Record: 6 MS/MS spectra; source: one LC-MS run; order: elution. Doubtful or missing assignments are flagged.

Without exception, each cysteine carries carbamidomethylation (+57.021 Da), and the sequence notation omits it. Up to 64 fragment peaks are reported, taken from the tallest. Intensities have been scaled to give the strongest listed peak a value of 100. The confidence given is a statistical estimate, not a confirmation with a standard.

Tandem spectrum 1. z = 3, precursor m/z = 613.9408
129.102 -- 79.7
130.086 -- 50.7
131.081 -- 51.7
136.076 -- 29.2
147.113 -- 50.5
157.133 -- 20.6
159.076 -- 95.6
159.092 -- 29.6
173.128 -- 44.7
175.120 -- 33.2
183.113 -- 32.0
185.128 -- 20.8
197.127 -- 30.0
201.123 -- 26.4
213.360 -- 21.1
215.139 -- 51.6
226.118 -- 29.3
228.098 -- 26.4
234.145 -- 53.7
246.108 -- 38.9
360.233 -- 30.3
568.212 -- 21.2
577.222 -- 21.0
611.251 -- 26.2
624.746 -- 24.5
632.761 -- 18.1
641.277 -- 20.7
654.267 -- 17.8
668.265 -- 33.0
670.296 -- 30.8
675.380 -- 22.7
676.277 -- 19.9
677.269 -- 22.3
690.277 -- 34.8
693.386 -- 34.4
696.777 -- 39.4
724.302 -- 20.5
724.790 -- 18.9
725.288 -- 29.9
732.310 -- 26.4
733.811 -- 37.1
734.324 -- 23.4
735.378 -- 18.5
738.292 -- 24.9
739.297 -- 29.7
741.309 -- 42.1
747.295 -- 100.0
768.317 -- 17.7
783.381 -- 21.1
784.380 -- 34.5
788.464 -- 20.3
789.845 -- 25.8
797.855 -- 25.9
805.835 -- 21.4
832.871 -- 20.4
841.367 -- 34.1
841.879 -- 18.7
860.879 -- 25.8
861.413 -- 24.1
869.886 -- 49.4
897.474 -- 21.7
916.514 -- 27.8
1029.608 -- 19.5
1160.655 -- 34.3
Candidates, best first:
* TGSLAEFSFQSGENISK + a calcium ion in place of two protons (+37.947 Da) (site open) (40%)
Peak annotations:
129.102 -- 79.7 y_1-18
130.086 -- 50.7 y_1-17
131.081 -- 51.7 a_2
136.076 -- 29.2 n/a
147.113 -- 50.5 y_1
157.133 -- 20.6 n/a
159.076 -- 95.6 b_2
159.092 -- 29.6 n/a
173.128 -- 44.7 n/a
175.120 -- 33.2 n/a
183.113 -- 32.0 n/a
185.128 -- 20.8 n/a
197.127 -- 30.0 n/a
201.123 -- 26.4 n/a
213.360 -- 21.1 n/a
215.139 -- 51.6 n/a
226.118 -- 29.3 n/a
228.098 -- 26.4 b_3-18
234.145 -- 53.7 y_2
246.108 -- 38.9 b_3
360.233 -- 30.3 n/a
568.212 -- 21.2 n/a
577.222 -- 21.0 n/a
611.251 -- 26.2 n/a
624.746 -- 24.5 n/a
632.761 -- 18.1 y_11-17^2+
641.277 -- 20.7 y_11^2+
654.267 -- 17.8 n/a
668.265 -- 33.0 y_6-17
670.296 -- 30.8 n/a
675.380 -- 22.7 n/a
676.277 -- 19.9 n/a
677.269 -- 22.3 n/a
690.277 -- 34.8 n/a
693.386 -- 34.4 n/a
696.777 -- 39.4 n/a
724.302 -- 20.5 n/a
724.790 -- 18.9 n/a
725.288 -- 29.9 n/a
732.310 -- 26.4 y_13-18^2+
733.811 -- 37.1 n/a
734.324 -- 23.4 n/a
735.378 -- 18.5 n/a
738.292 -- 24.9 n/a
739.297 -- 29.7 n/a
741.309 -- 42.1 y_13^2+
747.295 -- 100.0 n/a
768.317 -- 17.7 n/a
783.381 -- 21.1 n/a
784.380 -- 34.5 n/a
788.464 -- 20.3 n/a
789.845 -- 25.8 n/a
797.855 -- 25.9 y_14^2+
805.835 -- 21.4 n/a
832.871 -- 20.4 y_15-17^2+
841.367 -- 34.1 y_15^2+
841.879 -- 18.7 n/a
860.879 -- 25.8 y_16-18^2+
861.413 -- 24.1 n/a
869.886 -- 49.4 y_16^2+
897.474 -- 21.7 n/a
916.514 -- 27.8 n/a
1029.608 -- 19.5 n/a
1160.655 -- 34.3 n/a

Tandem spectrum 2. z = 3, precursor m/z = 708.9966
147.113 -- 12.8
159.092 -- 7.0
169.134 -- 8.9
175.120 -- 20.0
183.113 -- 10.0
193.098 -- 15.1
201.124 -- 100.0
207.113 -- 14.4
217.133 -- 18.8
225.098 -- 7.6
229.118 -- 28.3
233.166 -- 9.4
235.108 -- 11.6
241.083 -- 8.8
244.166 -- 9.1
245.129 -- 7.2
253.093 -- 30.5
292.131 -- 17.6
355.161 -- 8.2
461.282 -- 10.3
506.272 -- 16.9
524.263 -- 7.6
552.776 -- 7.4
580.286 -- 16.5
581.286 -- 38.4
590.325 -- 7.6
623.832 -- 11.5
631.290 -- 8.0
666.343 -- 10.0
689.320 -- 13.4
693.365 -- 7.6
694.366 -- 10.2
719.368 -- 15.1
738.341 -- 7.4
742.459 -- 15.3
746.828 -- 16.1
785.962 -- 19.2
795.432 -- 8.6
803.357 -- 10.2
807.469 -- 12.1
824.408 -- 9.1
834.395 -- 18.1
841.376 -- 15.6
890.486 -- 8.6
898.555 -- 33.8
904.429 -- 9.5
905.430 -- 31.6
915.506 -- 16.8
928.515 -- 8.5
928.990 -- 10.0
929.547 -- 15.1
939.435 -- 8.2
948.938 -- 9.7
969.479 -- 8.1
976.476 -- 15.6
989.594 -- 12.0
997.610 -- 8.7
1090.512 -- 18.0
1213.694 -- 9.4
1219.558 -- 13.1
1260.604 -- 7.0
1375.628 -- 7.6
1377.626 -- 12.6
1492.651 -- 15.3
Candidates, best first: unknown

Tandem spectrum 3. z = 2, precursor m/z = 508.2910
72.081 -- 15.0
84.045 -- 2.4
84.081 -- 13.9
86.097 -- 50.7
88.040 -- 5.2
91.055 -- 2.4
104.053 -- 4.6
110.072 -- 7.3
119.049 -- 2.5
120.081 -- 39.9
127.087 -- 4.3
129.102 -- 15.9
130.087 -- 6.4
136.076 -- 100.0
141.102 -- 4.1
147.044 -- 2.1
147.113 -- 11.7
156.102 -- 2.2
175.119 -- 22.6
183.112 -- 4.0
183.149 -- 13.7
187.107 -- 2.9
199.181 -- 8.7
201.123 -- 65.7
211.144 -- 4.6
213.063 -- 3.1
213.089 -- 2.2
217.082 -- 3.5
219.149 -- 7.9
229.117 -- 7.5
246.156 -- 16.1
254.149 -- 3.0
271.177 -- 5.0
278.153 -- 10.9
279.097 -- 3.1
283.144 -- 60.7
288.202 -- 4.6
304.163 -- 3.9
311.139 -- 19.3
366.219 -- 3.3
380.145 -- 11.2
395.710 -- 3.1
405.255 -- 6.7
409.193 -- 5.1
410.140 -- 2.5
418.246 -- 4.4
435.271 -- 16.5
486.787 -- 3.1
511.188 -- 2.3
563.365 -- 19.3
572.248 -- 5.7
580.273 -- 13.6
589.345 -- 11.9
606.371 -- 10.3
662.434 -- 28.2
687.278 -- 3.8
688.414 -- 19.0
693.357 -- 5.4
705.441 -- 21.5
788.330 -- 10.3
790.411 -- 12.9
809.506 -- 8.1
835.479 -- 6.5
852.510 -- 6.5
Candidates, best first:
* YFVK[Carbamyl]FIR (90%)
Modified residues: carbamylation on K4
Protein: Glucosylceramidase (DPMN_085471, A0A9D4BLY6)
Stretches of unproven order: none
Peak annotations:
72.081 -- 15.0 imm(V)
84.045 -- 2.4 n/a
84.081 -- 13.9 n/a
86.097 -- 50.7 imm(L/I)
88.040 -- 5.2 n/a
91.055 -- 2.4 n/a
104.053 -- 4.6 n/a
110.072 -- 7.3 n/a
119.049 -- 2.5 n/a
120.081 -- 39.9 imm(F)
127.087 -- 4.3 n/a
129.102 -- 15.9 n/a
130.087 -- 6.4 n/a
136.076 -- 100.0 imm(Y)
141.102 -- 4.1 n/a
147.044 -- 2.1 n/a
147.113 -- 11.7 n/a
156.102 -- 2.2 n/a
175.119 -- 22.6 y_1
183.112 -- 4.0 n/a
183.149 -- 13.7 n/a
187.107 -- 2.9 n/a
199.181 -- 8.7 n/a
201.123 -- 65.7 n/a
211.144 -- 4.6 n/a
213.063 -- 3.1 n/a
213.089 -- 2.2 n/a
217.082 -- 3.5 n/a
219.149 -- 7.9 n/a
229.117 -- 7.5 n/a
246.156 -- 16.1 n/a
254.149 -- 3.0 n/a
271.177 -- 5.0 y_2-17
278.153 -- 10.9 n/a
279.097 -- 3.1 n/a
283.144 -- 60.7 a_2
288.202 -- 4.6 y_2
304.163 -- 3.9 n/a
311.139 -- 19.3 b_2
366.219 -- 3.3 n/a
380.145 -- 11.2 n/a
395.710 -- 3.1 n/a
405.255 -- 6.7 n/a
409.193 -- 5.1 n/a
410.140 -- 2.5 n/a
418.246 -- 4.4 y_3-17
435.271 -- 16.5 y_3
486.787 -- 3.1 n/a
511.188 -- 2.3 n/a
563.365 -- 19.3 n/a
572.248 -- 5.7 n/a
580.273 -- 13.6 n/a
589.345 -- 11.9 y_4-17
606.371 -- 10.3 y_4
662.434 -- 28.2 n/a
687.278 -- 3.8 n/a
688.414 -- 19.0 y_5-17
693.357 -- 5.4 n/a
705.441 -- 21.5 y_5
788.330 -- 10.3 n/a
790.411 -- 12.9 n/a
809.506 -- 8.1 n/a
835.479 -- 6.5 y_6-17
852.510 -- 6.5 y_6

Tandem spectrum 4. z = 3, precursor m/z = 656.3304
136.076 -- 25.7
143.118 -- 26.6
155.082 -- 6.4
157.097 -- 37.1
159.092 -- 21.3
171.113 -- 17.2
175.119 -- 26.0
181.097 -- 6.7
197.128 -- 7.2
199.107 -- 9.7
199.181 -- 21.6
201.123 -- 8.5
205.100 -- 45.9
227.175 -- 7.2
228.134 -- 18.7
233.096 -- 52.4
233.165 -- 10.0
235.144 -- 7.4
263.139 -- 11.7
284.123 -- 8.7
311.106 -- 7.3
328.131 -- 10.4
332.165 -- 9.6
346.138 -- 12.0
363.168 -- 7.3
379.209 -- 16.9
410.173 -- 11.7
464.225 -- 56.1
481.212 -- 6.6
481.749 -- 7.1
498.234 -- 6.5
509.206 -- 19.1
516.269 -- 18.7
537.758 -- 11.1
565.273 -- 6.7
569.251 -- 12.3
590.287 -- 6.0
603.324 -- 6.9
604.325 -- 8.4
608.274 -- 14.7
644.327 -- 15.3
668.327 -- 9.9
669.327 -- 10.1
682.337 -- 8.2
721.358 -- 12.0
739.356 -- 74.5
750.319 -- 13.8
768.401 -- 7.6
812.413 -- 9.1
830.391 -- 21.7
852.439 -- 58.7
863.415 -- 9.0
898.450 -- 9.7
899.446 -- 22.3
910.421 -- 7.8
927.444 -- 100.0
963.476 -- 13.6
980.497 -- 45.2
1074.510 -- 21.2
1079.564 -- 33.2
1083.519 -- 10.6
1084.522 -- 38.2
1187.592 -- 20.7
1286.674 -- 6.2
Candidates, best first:
* GLPTM[Oxidation]YVLFPGEQHGFR at M+2 (98%)
Modified residues: oxidation on M5
Protein: Peptidase S9 prolyl oligopeptidase catalytic domain-containing protein (DPMN_096337, A0A9D4R4M7)
Stretches of unproven order: G1-L2, P3-Y6, G11-E12, G15-F16
Peak annotations:
136.076 -- 25.7 imm(Y)
143.118 -- 26.6 a_2
155.082 -- 6.4 n/a
157.097 -- 37.1 n/a
159.092 -- 21.3 n/a
171.113 -- 17.2 b_2
175.119 -- 26.0 y_1
181.097 -- 6.7 n/a
197.128 -- 7.2 n/a
199.107 -- 9.7 n/a
199.181 -- 21.6 n/a
201.123 -- 8.5 n/a
205.100 -- 45.9 n/a
227.175 -- 7.2 n/a
228.134 -- 18.7 n/a
233.096 -- 52.4 n/a
233.165 -- 10.0 n/a
235.144 -- 7.4 n/a
263.139 -- 11.7 n/a
284.123 -- 8.7 internal-PGE
311.106 -- 7.3 n/a
328.131 -- 10.4 n/a
332.165 -- 9.6 n/a
346.138 -- 12.0 n/a
363.168 -- 7.3 n/a
379.209 -- 16.9 y_3
410.173 -- 11.7 internal-M[Oxidation]YV
464.225 -- 56.1 y_8^2+
481.212 -- 6.6 n/a
481.749 -- 7.1 n/a
498.234 -- 6.5 b_5-18
509.206 -- 19.1 internal-PTM[Oxidation]Y
516.269 -- 18.7 y_4
537.758 -- 11.1 y_9^2+
565.273 -- 6.7 n/a
569.251 -- 12.3 n/a
590.287 -- 6.0 n/a
603.324 -- 6.9 n/a
604.325 -- 8.4 n/a
608.274 -- 14.7 internal-PTM[Oxidation]YV
644.327 -- 15.3 y_5
668.327 -- 9.9 n/a
669.327 -- 10.1 n/a
682.337 -- 8.2 n/a
721.358 -- 12.0 internal-PTM[Oxidation]YVL
739.356 -- 74.5 n/a
750.319 -- 13.8 n/a
768.401 -- 7.6 n/a
812.413 -- 9.1 n/a
830.391 -- 21.7 y_7
852.439 -- 58.7 n/a
863.415 -- 9.0 n/a
898.450 -- 9.7 n/a
899.446 -- 22.3 n/a
910.421 -- 7.8 y_8-17
927.444 -- 100.0 y_8
963.476 -- 13.6 n/a
980.497 -- 45.2 n/a
1074.510 -- 21.2 y_9
1079.564 -- 33.2 n/a
1083.519 -- 10.6 n/a
1084.522 -- 38.2 n/a
1187.592 -- 20.7 y_10
1286.674 -- 6.2 y_11

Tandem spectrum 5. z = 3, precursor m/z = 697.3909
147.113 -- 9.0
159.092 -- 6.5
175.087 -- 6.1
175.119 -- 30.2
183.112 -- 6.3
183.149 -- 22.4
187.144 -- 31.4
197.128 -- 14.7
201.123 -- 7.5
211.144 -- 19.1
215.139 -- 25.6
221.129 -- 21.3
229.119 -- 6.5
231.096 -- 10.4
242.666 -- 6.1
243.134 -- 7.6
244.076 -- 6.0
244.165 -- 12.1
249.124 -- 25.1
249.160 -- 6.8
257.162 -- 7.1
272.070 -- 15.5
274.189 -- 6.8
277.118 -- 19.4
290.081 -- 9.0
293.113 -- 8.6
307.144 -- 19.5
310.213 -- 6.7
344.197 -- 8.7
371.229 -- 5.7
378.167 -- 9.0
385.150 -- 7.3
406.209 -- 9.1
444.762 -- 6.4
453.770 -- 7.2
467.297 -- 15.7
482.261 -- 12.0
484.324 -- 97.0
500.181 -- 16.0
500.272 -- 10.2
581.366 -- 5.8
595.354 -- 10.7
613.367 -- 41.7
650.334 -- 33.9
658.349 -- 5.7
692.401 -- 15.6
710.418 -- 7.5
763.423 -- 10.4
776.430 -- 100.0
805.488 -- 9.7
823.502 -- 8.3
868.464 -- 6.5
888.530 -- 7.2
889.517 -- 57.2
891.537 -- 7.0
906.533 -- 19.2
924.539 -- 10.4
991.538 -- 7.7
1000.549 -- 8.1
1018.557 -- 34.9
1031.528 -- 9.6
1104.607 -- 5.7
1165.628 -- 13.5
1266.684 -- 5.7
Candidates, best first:
* ELKEPILTFELYEPIVR at M+1 (99%)
Modified residues: none
Protein: Rho GTPase-activating protein 1 (DPMN_040948, A0A9D4CYK0)
Stretches of unproven order: E1-L2, P5-L7, P14-I15
Peak annotations:
147.113 -- 9.0 n/a
159.092 -- 6.5 n/a
175.087 -- 6.1 n/a
175.119 -- 30.2 y_1
183.112 -- 6.3 n/a
183.149 -- 22.4 internal-PI-28
187.144 -- 31.4 n/a
197.128 -- 14.7 n/a
201.123 -- 7.5 n/a
211.144 -- 19.1 internal-PI
215.139 -- 25.6 a_2
221.129 -- 21.3 internal-TF-28
229.119 -- 6.5 n/a
231.096 -- 10.4 n/a
242.666 -- 6.1 y_4^2+
243.134 -- 7.6 b_2
244.076 -- 6.0 n/a
244.165 -- 12.1 n/a
249.124 -- 25.1 internal-TF
249.160 -- 6.8 n/a
257.162 -- 7.1 y_2-17
272.070 -- 15.5 n/a
274.189 -- 6.8 y_2
277.118 -- 19.4 internal-FE
290.081 -- 9.0 n/a
293.113 -- 8.6 internal-YE
307.144 -- 19.5 n/a
310.213 -- 6.7 internal-PIV
344.197 -- 8.7 n/a
371.229 -- 5.7 b_3
378.167 -- 9.0 internal-TFE
385.150 -- 7.3 n/a
406.209 -- 9.1 n/a
444.762 -- 6.4 n/a
453.770 -- 7.2 b_8-18^2+
467.297 -- 15.7 y_4-17
482.261 -- 12.0 b_4-18
484.324 -- 97.0 y_4
500.181 -- 16.0 n/a
500.272 -- 10.2 b_4
581.366 -- 5.8 n/a
595.354 -- 10.7 y_5-18
613.367 -- 41.7 y_5
650.334 -- 33.9 n/a
658.349 -- 5.7 n/a
692.401 -- 15.6 b_6-18
710.418 -- 7.5 n/a
763.423 -- 10.4 n/a
776.430 -- 100.0 y_6
805.488 -- 9.7 b_7-18
823.502 -- 8.3 n/a
868.464 -- 6.5 n/a
888.530 -- 7.2 n/a
889.517 -- 57.2 y_7
891.537 -- 7.0 n/a
906.533 -- 19.2 b_8-18
924.539 -- 10.4 b_8
991.538 -- 7.7 n/a
1000.549 -- 8.1 y_8-18
1018.557 -- 34.9 y_8
1031.528 -- 9.6 n/a
1104.607 -- 5.7 n/a
1165.628 -- 13.5 y_9
1266.684 -- 5.7 y_10

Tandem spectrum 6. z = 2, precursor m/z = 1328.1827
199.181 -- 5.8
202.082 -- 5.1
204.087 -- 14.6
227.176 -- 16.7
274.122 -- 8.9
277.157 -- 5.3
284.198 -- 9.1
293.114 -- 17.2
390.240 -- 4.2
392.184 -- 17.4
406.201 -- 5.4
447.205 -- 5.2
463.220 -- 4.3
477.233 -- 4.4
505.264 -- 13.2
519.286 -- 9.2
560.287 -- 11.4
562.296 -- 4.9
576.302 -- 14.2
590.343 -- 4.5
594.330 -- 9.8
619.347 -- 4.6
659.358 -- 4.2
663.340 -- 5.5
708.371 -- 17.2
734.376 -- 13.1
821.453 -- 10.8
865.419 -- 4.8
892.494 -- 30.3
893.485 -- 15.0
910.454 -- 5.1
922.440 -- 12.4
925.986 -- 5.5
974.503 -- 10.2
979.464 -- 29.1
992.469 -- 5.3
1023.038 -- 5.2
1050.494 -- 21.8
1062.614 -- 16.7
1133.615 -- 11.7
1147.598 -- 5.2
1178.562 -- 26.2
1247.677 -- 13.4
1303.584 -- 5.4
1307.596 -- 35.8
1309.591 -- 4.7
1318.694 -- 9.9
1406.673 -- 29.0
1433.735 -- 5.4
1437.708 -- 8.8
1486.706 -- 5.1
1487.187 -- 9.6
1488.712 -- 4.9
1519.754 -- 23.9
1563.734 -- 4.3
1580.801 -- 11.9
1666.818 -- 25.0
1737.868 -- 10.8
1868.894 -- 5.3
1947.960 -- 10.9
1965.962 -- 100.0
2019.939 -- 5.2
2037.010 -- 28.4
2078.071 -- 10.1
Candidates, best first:
* LLYEVAPMAFLVEQAGGMATTGTQR at M+1 (90%)
Modified residues: none
Stretches of unproven order: T21-R25
Peak annotations:
199.181 -- 5.8 a_2
202.082 -- 5.1 n/a
204.087 -- 14.6 n/a
227.176 -- 16.7 b_2
274.122 -- 8.9 n/a
277.157 -- 5.3 internal-LY
284.198 -- 9.1 n/a
293.114 -- 17.2 internal-YE
390.240 -- 4.2 b_3
392.184 -- 17.4 internal-YEV
406.201 -- 5.4 internal-LYE
447.205 -- 5.2 internal-PMAF
463.220 -- 4.3 internal-YEVA
477.233 -- 4.4 n/a
505.264 -- 13.2 internal-LYEV
519.286 -- 9.2 b_4
560.287 -- 11.4 internal-PMAFL
562.296 -- 4.9 y_5
576.302 -- 14.2 n/a
590.343 -- 4.5 n/a
594.330 -- 9.8 n/a
619.347 -- 4.6 n/a
659.358 -- 4.2 internal-PMAFLV
663.340 -- 5.5 y_6
708.371 -- 17.2 n/a
734.376 -- 13.1 y_7
821.453 -- 10.8 n/a
865.419 -- 4.8 y_8
892.494 -- 30.3 n/a
893.485 -- 15.0 n/a
910.454 -- 5.1 n/a
922.440 -- 12.4 y_9
925.986 -- 5.5 n/a
974.503 -- 10.2 n/a
979.464 -- 29.1 y_10
992.469 -- 5.3 n/a
1023.038 -- 5.2 n/a
1050.494 -- 21.8 y_11
1062.614 -- 16.7 n/a
1133.615 -- 11.7 n/a
1147.598 -- 5.2 n/a
1178.562 -- 26.2 y_12
1247.677 -- 13.4 n/a
1303.584 -- 5.4 n/a
1307.596 -- 35.8 y_13
1309.591 -- 4.7 n/a
1318.694 -- 9.9 n/a
1406.673 -- 29.0 y_14
1433.735 -- 5.4 n/a
1437.708 -- 8.8 n/a
1486.706 -- 5.1 n/a
1487.187 -- 9.6 n/a
1488.712 -- 4.9 n/a
1519.754 -- 23.9 y_15
1563.734 -- 4.3 n/a
1580.801 -- 11.9 n/a
1666.818 -- 25.0 y_16
1737.868 -- 10.8 y_17
1868.894 -- 5.3 y_18
1947.960 -- 10.9 y_19-18
1965.962 -- 100.0 y_19
2019.939 -- 5.2 y_20-17
2037.010 -- 28.4 y_20
2078.071 -- 10.1 n/a

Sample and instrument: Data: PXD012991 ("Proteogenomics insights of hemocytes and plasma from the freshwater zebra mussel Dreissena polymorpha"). The analysed material came from Dreissena polymorpha. Proteolytic enzyme: trypsin. The mass spectrometer used for acquisition was Q Exactive.